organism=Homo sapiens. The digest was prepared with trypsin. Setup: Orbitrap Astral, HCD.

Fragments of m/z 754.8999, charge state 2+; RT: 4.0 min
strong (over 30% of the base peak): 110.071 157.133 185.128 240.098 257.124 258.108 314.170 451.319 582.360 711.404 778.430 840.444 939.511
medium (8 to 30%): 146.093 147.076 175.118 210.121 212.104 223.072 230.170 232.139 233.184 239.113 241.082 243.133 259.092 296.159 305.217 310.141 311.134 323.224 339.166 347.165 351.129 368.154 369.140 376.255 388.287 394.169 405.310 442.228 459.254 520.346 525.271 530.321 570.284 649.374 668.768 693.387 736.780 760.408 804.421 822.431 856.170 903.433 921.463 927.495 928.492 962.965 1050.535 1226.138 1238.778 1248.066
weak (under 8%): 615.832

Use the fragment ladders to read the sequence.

Precursor: m/z 754.8999; charge: 2+; neutral mass: 1507.785 Da.

y ladder (C-terminus first), start = water + proton (19.018):
y1 451.319: +432.301 = K(+304.21)
y2 582.360: +131.041 = M
y3 711.404: +129.044 = E
y4 840.444: +129.040 = E
y5 939.511: +99.067 = V
Gap between the last y ion and the whole peptide (MH+): 569.28 = an open gap

b ladder (N-terminus first), start = proton (1.007):
b2 185.128: +184.121 = a gap that could be A + L/I
b3 314.170: +129.042 = E
b4 442.228: +128.058 = Q
b5 570.284: +128.056 = Q

These steps get as far as <gap 184.121>EQQVEEMK[TMTpro], leaving the gaps open.

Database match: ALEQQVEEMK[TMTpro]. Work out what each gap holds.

- AL: calculated 184.121, observed 184.121
Its calculated mass is 1507.788 Da, and the precursor gives 1507.785.

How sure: firm
Fragment assignments:
- 157.13: a(2)
- 185.13: b(2)
- 240.10: int(EQ-H2O)
- 241.08: int(EE-H2O)
- 243.13: int(LE)
- 257.12: int(QQ)
- 258.11: int(EQ)
- 259.09: int(EE)
- 296.16: b(3)-H2O
- 314.17: b(3)
- 442.23: b(4)
- 451.32: y(1)
- 570.28: b(5)
- 582.36: y(2)
- 693.39: y(3)-H2O
- 711.40: y(3)
- 822.43: y(4)-H2O
- 840.44: y(4)
- 939.51: y(5)
- 1050.54: y(6)-NH3